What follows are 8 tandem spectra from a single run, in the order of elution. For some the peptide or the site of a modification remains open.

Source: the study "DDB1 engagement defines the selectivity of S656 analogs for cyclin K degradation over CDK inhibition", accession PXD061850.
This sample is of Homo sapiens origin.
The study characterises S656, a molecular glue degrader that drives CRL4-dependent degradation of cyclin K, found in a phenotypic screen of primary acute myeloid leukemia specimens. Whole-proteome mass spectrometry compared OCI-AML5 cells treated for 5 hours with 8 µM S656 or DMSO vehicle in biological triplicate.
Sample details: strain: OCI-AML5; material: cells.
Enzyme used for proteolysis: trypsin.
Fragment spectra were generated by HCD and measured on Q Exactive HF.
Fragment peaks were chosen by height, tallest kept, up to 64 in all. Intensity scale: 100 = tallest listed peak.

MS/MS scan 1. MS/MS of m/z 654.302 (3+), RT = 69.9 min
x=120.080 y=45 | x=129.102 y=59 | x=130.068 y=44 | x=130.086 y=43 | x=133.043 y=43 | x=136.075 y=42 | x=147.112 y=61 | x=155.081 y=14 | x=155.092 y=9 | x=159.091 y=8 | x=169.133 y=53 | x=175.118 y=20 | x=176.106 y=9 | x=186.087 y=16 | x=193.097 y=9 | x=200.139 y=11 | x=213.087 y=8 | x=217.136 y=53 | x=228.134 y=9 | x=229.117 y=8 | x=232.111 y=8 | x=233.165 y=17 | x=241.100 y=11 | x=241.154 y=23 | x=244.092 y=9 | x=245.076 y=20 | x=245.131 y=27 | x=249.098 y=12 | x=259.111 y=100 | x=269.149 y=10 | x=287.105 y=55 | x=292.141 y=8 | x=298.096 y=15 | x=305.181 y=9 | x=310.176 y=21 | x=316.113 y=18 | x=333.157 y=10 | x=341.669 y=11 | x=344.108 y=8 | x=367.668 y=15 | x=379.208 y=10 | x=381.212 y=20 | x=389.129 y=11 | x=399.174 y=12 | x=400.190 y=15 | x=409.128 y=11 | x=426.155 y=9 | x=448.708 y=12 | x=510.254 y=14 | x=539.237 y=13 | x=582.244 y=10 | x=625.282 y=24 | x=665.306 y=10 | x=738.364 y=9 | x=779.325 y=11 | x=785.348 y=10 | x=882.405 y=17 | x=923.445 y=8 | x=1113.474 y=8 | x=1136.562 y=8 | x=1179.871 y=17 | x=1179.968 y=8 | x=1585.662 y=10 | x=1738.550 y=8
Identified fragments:
* 147.112 = y1 +K
* 310.176 = y2 +Y
* 381.212 = y3 +A
* 510.254 = y4 +E
* 625.282 = y5 +D
* 738.364 = y6 +I
* 923.445 = y8 +AN
* 1136.562 = y10 +VN
* 287.105 = b2 +[Delta:H(2)C(2)]-EM
* 400.190 = b3 +I
* 665.306 = b5 +QH
* 333.157 = b5++
* 129.102 = y1-H2O
* 130.086 = y1-NH3
* 259.111 = a2
* 316.113 = int(DEA)
* 379.208 = int(IQH)
* 426.155 = int(QHC[Carbamidomethyl])
* 539.237 = int(IQHC[Carbamidomethyl])
* 133.043 = imm(C(cam))
* 136.075 = imm(Y)
Peptide: [Delta:H(2)C(2)]-EMIQHC[Carbamidomethyl]VNANIDEAYK [highly likely, 90%]

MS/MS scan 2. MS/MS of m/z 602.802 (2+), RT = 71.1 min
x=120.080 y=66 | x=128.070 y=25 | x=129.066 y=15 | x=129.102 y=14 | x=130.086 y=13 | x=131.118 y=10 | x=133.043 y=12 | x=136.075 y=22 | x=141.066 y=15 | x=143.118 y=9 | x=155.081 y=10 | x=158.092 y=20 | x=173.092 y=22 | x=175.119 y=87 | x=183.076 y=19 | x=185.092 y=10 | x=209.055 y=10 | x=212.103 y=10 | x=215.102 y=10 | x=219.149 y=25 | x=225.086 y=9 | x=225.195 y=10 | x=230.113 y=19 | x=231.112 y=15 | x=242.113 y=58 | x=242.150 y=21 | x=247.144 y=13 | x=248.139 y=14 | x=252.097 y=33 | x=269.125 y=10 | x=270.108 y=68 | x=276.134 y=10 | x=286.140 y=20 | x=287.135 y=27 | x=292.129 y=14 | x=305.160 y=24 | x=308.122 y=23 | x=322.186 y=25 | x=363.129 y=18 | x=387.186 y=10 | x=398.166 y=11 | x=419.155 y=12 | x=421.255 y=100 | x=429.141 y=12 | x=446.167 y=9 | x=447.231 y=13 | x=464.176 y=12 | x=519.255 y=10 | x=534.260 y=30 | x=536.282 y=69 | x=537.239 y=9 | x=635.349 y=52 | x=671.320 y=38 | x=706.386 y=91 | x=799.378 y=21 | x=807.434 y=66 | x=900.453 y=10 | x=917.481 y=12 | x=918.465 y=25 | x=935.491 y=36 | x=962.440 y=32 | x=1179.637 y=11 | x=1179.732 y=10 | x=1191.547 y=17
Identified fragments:
* 175.119 = y1 +R
* 322.186 = y2 +F
* 421.255 = y3 +V
* 536.282 = y4 +D
* 635.349 = y5 +V
* 706.386 = y6 +A
* 807.434 = y7 +T
* 935.491 = y8 +Q
* 270.108 = b2 +[Delta:H(2)C(2)]-EN
* 398.166 = b3 +Q
* 158.092 = y1-NH3
* 305.160 = y2-NH3
* 519.255 = y4-NH3
* 917.481 = y8-H2O
* 918.465 = y8-NH3
* 252.097 = b2-H2O
* 128.070 = a1
* 242.113 = a2
* 155.081 = int(TA-H2O)
* 173.092 = int(TA)
* 212.103 = int(QT-H2O)
* 215.102 = int(VD)
* 219.149 = int(VF-CO)
* 230.113 = int(QT)
* 247.144 = int(VF)
* 286.140 = int(AVD)
* 387.186 = int(TAVD)
* 120.080 = imm(F)
Peptide: [Delta:H(2)C(2)]-ENQTAVDVFR [highly likely, 90%]

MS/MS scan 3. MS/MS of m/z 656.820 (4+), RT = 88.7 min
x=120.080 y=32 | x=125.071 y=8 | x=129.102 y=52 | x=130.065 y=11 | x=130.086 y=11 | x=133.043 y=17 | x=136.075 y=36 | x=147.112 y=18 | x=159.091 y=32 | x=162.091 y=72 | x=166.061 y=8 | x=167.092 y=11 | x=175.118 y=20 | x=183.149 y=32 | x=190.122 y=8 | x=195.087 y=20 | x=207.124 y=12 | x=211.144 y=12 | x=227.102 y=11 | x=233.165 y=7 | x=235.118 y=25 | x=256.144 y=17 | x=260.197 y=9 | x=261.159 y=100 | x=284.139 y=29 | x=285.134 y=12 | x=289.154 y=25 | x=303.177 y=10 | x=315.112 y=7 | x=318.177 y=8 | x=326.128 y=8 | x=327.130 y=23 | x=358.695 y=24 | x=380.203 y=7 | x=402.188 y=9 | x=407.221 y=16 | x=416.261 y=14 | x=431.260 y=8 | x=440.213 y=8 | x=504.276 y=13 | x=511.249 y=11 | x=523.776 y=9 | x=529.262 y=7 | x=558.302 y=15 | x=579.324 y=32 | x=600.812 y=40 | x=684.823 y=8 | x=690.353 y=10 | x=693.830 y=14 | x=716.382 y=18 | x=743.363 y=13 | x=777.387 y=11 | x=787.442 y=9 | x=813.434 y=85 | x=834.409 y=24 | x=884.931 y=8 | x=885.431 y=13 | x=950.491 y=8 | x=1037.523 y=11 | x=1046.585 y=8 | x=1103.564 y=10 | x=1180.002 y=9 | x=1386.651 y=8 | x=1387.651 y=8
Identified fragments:
* 175.118 = y1 +R
* 303.177 = y3 +AG
* 416.261 = y4 +L
* 579.324 = y5 +Y
* 716.382 = y6 +H
* 358.695 = y6++
* 813.434 = y7 +P
* 407.221 = y7++
* 950.491 = y8 +H
* 1037.523 = y9 +S
* 1386.651 = y12 +SDF
* 693.830 = y12++
* 743.363 = y13++ +V
* 884.931 = y15++ +PW
* 289.154 = b2 +[Delta:H(2)C(2)]-VY
* 684.823 = y12-H2O++
* 402.188 = b3-H2O
* 261.159 = a2
* 167.092 = int(GH-CO)
* 195.087 = int(GH)
* 207.124 = int(HP-CO)
* 235.118 = int(HP)
* 256.144 = int(PW-CO)
* 284.139 = int(PW)
* 326.128 = int(MGH)
* 380.203 = int(HGGK)
* 120.080 = imm(F)
* 136.075 = imm(Y)
* 159.091 = imm(W)
* 885.431 = y15++ isotope
* 1387.651 = y12 isotope
Peptide: [Delta:H(2)C(2)]-VYMGHGGKPWVSDFSHPHYLAGR [highly likely, 85%]

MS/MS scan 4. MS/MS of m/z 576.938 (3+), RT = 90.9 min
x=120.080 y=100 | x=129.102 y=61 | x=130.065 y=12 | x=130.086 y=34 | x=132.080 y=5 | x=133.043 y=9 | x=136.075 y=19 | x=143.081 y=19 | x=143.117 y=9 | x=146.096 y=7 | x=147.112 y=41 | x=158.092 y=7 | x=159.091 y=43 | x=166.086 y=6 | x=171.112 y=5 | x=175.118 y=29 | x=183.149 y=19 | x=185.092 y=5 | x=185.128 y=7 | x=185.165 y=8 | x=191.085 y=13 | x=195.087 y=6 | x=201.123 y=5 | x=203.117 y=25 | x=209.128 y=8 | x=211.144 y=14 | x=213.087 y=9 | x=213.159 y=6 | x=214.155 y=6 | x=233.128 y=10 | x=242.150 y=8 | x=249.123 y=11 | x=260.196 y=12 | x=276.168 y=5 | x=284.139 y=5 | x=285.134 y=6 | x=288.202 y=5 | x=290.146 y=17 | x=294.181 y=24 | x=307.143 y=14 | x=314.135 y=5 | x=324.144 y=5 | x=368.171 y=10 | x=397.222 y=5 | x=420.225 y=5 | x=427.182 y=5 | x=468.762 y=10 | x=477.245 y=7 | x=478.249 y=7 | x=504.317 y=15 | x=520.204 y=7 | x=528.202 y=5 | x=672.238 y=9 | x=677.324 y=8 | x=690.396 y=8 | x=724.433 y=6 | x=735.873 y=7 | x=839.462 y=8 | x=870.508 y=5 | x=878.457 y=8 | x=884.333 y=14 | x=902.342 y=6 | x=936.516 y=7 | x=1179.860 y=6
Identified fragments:
* 147.112 = y1 +K
* 294.181 = y2 +F
* 504.317 = y4 +PI
* 690.396 = y5 +W
* 368.171 = b3 +[Delta:H(2)C(2)]-GFH
* 528.202 = b4 +C[Carbamidomethyl]
* 902.342 = b8
* 520.204 = b9++ +H
* 129.102 = y1-H2O
* 130.086 = y1-NH3
* 276.168 = y2-H2O
* 884.333 = b8-H2O
* 203.117 = a2
* 397.222 = int(WPI)
* 120.080 = imm(F)
* 133.043 = imm(C(cam))
* 159.091 = imm(W)
Peptide: [Delta:H(2)C(2)]-GFHC[Carbamidomethyl]ESSAHWPIFK [highly likely, 85%]

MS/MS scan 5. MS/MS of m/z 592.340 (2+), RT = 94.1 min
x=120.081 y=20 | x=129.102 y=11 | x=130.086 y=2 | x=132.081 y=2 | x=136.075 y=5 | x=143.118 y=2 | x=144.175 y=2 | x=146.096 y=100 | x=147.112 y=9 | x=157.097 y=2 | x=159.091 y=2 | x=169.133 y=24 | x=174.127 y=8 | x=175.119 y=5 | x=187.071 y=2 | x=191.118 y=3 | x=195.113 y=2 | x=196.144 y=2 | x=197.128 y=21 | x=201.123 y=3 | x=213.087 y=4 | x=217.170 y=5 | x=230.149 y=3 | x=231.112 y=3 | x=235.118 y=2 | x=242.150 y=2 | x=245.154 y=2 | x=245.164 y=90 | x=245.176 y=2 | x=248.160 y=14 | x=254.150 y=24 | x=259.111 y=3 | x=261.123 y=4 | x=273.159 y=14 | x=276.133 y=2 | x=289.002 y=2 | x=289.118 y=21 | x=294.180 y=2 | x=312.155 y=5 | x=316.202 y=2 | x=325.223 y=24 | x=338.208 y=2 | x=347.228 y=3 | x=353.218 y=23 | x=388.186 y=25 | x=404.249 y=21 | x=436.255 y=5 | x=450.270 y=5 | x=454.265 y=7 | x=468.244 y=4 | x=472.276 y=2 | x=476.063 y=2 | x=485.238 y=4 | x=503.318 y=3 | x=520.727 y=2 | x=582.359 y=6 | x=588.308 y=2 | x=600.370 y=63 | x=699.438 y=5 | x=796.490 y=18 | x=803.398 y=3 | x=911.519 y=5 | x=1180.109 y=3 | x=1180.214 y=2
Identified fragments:
* 147.112 = y1 +K
* 248.160 = y2 +T
* 347.228 = y3 +V
* 404.249 = y4 +G
* 503.318 = y5 +V
* 600.370 = y6 +P
* 699.438 = y7 +V
* 796.490 = y8 +P
* 911.519 = y9 +D
* 273.159 = b2 +[Delta:H(2)C(2)]-VF
* 388.186 = b3 +D
* 485.238 = b4 +P
* 129.102 = y1-H2O
* 130.086 = y1-NH3
* 230.149 = y2-H2O
* 582.359 = y6-H2O
* 245.164 = a2
* 157.097 = int(VG)
* 169.133 = int(PV-CO)
* 197.128 = int(PV)
* 201.123 = int(VT)
* 213.087 = int(DP)
* 254.150 = int(PVG)
* 294.180 = int(PVP)
* 312.155 = int(DPV)
* 353.218 = int(VPVG)
* 450.270 = int(PVPVG)
* 454.265 = int(PVGVT)
* 120.081 = imm(F)
Peptide: [Delta:H(2)C(2)]-VFDPVPVGVTK [highly likely, 90%]

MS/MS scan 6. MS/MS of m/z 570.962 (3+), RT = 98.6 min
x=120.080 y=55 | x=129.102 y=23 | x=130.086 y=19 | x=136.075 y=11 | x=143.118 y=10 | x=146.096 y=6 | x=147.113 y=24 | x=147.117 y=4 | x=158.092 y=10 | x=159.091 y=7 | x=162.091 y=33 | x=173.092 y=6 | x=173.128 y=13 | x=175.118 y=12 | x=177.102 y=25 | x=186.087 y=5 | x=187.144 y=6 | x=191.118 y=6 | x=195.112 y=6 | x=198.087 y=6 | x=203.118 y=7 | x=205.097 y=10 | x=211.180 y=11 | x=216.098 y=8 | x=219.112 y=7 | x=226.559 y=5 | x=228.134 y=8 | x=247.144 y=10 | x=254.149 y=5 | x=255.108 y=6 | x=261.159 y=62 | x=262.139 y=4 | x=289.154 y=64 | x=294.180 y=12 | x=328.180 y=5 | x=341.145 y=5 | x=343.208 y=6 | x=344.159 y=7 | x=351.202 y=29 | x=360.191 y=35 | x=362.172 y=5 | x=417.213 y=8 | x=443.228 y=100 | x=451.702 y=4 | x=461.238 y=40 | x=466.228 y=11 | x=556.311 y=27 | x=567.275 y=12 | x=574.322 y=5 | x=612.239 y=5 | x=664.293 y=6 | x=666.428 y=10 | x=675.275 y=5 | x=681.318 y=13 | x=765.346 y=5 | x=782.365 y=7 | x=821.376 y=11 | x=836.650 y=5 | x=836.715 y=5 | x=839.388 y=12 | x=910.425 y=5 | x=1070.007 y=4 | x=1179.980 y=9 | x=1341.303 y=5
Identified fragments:
* 147.113 = y1 +K
* 294.180 = y2 +F
* 351.202 = y3 +G
* 466.228 = y4 +D
* 567.275 = y5 +T
* 681.318 = y6 +N
* 782.365 = y7 +T
* 839.388 = y8 +G
* 910.425 = y9 +A
* 289.154 = b2 +[Delta:H(2)C(2)]-VY
* 360.191 = b3 +A
* 461.238 = b4 +T
* 574.322 = b5 +I
* 129.102 = y1-H2O
* 130.086 = y1-NH3
* 664.293 = y6-NH3
* 765.346 = y7-NH3
* 821.376 = y8-H2O
* 443.228 = b4-H2O
* 556.311 = b5-H2O
* 261.159 = a2
* 158.092 = int(NA-CO)
* 173.092 = int(AT)
* 177.102 = int(GF-CO)
* 186.087 = int(NA)
* 198.087 = int(TN-H2O)
* 205.097 = int(GF)
* 216.098 = int(TN)
* 228.134 = int(LN)
* 120.080 = imm(F)
* 136.075 = imm(Y)
Peptide: [Delta:H(2)C(2)]-VYATILNAGTNTDGFK [highly likely, 90%]

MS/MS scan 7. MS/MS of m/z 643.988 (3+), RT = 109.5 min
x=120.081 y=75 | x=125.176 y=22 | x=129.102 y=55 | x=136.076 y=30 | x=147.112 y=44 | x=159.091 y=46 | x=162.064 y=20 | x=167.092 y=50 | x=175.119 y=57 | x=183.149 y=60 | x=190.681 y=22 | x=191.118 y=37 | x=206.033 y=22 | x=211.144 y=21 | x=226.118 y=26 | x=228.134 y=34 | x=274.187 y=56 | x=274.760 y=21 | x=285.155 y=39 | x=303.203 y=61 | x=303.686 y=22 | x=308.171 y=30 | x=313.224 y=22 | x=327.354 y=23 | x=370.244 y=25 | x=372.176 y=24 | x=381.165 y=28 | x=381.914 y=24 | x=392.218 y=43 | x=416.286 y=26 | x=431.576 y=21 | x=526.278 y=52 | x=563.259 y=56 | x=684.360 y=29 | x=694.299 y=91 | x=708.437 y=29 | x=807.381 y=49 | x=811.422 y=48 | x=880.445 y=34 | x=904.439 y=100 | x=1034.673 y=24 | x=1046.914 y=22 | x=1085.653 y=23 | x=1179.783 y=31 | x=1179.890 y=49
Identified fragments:
* 175.119 = y1 +R
* 274.187 = y2 +V
* 563.259 = y4 +C[Carbamidomethyl]E
* 694.299 = y5 +M
* 807.381 = y6 +L
* 904.439 = y7 +P
* 526.278 = b4
* 811.422 = b6 +WV
* 684.360 = b11++
* 880.445 = b7-H2O
* 183.149 = int(PL-CO)
* 211.144 = int(PL)
* 226.118 = int(QP)
* 120.081 = imm(F)
* 159.091 = imm(W)
Peptide: [Carbamidomethyl]-AFIHWVSQPLMC[Carbamidomethyl]EVR [about even, 60%]; else AFIH[Carbamidomethyl]WVSQPLMC[Carbamidomethyl]EVR [less likely, 10%]

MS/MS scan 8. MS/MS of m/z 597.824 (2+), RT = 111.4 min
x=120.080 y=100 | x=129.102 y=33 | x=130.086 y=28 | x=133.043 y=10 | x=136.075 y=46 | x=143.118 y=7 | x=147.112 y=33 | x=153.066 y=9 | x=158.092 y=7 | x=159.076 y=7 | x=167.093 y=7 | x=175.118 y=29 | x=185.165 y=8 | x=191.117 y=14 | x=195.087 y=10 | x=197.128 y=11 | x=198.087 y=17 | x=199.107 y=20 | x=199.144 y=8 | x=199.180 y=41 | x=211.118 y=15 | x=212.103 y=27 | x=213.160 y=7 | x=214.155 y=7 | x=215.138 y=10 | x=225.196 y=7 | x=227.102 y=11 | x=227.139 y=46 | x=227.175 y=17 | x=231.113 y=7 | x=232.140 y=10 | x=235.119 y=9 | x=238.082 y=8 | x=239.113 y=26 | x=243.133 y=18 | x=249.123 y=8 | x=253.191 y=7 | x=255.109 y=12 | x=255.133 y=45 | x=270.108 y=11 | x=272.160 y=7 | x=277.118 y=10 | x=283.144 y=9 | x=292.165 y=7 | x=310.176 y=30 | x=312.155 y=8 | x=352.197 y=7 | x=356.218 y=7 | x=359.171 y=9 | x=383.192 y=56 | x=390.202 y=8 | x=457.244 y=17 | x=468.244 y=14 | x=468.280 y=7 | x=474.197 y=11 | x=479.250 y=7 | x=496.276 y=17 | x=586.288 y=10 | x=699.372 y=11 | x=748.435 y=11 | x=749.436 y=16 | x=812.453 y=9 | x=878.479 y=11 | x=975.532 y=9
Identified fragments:
* 147.112 = y1 +K
* 310.176 = y2 +Y
* 457.244 = y3 +F
* 586.288 = y4 +E
* 699.372 = y5 +I
* 812.453 = y6 +L
* 255.133 = b2 +[Delta:H(2)C(2)]-LD
* 383.192 = b3 +Q
* 496.276 = b4 +L
* 129.102 = y1-H2O
* 130.086 = y1-NH3
* 292.165 = y2-H2O
* 479.250 = b4-NH3
* 227.139 = a2
* 468.280 = a4
* 199.180 = int(LI-CO)
* 215.138 = int(IE-CO)
* 227.175 = int(LI)
* 243.133 = int(IE)
* 249.123 = int(EF-CO)
* 277.118 = int(EF)
* 356.218 = int(LIE)
* 390.202 = int(IEF)
* 120.080 = imm(F)
* 136.075 = imm(Y)
Peptide: [Delta:H(2)C(2)]-LDQLIEFYK [highly likely, 85%]